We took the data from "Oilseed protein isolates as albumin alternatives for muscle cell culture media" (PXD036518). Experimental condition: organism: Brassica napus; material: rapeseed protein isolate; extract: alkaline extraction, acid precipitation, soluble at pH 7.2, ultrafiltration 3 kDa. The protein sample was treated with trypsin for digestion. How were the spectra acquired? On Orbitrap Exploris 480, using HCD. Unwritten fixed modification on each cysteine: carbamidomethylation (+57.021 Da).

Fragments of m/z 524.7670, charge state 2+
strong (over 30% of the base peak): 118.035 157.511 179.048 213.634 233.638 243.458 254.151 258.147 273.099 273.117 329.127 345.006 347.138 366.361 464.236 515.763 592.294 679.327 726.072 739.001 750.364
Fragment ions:
- 464.236: y4
- 592.294: y5
- 679.327: y6
- 750.364: y7
- 258.147: y2-18
- 515.763: parent-18^2
Potential peptides: {"QGIASQTSEK": "90%"}
Formula: C42H73N13O18 | Bond coverage: 4 of 9 | Precursor neutral mass: 1047.519 Da